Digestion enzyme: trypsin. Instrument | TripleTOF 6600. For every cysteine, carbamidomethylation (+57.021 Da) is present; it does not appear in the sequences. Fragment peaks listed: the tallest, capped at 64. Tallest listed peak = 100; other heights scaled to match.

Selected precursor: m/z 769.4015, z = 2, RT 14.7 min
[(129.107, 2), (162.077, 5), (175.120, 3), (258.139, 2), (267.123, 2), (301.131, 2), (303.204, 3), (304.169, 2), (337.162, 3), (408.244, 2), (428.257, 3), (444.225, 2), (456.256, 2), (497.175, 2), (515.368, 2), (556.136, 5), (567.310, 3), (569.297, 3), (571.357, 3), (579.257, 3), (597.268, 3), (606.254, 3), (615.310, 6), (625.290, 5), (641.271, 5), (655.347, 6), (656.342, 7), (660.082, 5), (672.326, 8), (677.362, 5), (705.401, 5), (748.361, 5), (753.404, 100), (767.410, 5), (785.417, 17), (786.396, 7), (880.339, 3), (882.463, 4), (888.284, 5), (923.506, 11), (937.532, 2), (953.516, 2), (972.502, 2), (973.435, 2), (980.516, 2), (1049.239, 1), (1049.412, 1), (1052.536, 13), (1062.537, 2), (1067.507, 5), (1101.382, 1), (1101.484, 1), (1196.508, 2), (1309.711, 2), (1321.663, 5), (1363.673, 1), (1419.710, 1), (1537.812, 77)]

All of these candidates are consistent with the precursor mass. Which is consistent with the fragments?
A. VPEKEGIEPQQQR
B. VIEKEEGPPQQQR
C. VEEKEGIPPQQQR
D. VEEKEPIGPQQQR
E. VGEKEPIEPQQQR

Candidate C: VEEKEGIPPQQQR.

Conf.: near certain
Marked peaks:
- y1, 175.120
- y5, 656.342
- y6, 753.404
- y8, 923.506
- y9, 1052.536
- y11, 1309.711
- y11(2+), 655.347
- b5, 615.310
- b6, 672.326
- b7, 785.417
- b8, 882.463
- b12, 1363.673
- precursor, 1537.812